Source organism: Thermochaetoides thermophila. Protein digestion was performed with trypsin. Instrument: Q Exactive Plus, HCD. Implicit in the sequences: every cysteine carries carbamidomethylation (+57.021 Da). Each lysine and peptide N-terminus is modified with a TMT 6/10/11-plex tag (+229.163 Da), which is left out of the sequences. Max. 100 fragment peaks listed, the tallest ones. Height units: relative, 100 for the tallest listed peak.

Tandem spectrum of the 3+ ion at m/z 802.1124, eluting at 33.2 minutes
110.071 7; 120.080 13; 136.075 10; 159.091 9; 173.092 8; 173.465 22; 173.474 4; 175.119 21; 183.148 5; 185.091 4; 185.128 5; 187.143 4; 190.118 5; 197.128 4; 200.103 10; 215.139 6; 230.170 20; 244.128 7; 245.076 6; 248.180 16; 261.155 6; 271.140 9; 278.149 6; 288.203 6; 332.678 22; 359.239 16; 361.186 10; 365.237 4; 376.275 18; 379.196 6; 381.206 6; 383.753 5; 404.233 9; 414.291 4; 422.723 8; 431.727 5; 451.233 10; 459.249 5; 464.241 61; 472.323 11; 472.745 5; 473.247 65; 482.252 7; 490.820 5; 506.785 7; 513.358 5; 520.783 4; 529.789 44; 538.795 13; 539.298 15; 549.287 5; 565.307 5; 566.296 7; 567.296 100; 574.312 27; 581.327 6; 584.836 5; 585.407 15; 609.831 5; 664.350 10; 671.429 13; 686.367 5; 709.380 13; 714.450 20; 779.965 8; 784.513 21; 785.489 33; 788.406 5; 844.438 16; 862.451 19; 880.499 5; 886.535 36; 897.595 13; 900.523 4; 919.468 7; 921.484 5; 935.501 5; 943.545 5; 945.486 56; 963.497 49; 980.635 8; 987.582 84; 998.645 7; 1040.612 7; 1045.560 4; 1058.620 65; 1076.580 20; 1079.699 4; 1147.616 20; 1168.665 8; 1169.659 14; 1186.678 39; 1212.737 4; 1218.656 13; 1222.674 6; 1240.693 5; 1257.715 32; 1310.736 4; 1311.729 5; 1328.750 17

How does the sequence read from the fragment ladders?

The precursor sits at m/z 802.1124 with charge 3+, so the neutral mass is 2403.315 Da.

The y series goes from the C-terminus, and its starting value is water plus a proton (19.018):
y1 175.119: +156.101 = R
y2 288.203: +113.084 = L/I
y3 359.239: +71.036 = A
y4 472.323: +113.084 = L/I
y5 585.407: +113.084 = L/I
y6 714.450: +129.043 = E
y7 785.489: +71.039 = A
y8 886.535: +101.046 = T
y9 987.582: +101.047 = T
y10 1058.620: +71.038 = A
y11 1186.678: +128.058 = Q
y12 1257.715: +71.037 = A
y13 1328.750: +71.035 = A
Delta (MH+ - last y): 1075.57 = a stretch of undetermined residues

In the b series, reading runs from the N-terminus and begins at a proton (1.007):
b2 404.233: +403.226 = possibly S + S, after taking off the terminal +229.16
b3 567.296: +163.063 = Y
b4 664.350: +97.054 = P
b6 862.451: +198.101 = possibly P + T
b7 963.497: +101.046 = T
b8 1076.580: +113.083 = L/I
b9 1147.616: +71.036 = A
b10 1218.656: +71.040 = A

These singly charged ions give only part of the sequence: <gap 403.226>YP<gap 198.101>TLAAQATTAELLALR. L = Leu or Ile.

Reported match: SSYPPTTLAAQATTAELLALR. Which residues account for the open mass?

Gap 403.226 -> [TMT6plex]-SS (403.227)
Gap 198.101 -> PT (198.100)
The peptide's calculated mass is 2403.321 Da.

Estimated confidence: 0.99
Fragment matches:
567.296: b3
987.582: y9
1058.620: y10
945.486: b7-H2O
963.497: b7
1186.678: y11
886.535: y8
785.489: y7
1257.715: y12
175.119: y1
1147.616: b9
1076.580: b8
714.450: y6
230.170: intact tag
862.451: b6
1328.750: y13
359.239: y3
844.438: b6-H2O
585.407: y5
539.298: a3
1169.659: y11-NH3
1218.656: b10
472.323: y4
664.350: b4
200.103: int(AQ)
136.075: imm. Y
404.233: b2
271.140: int(AAQ)
1168.665: y11-H2O
173.092: int(AT)
1040.612: y10-H2O
288.203: y2
581.327: int(PPTTLA)
215.139: int(TL)
584.836: y11-H2O²⁺
1240.693: y12-NH3
935.501: a7
549.287: b3-H2O
1311.729: y13-NH3
185.128: int(LA)
197.128: int(TL-H2O)
1310.736: y13-H2O
187.143: int(TL-CO)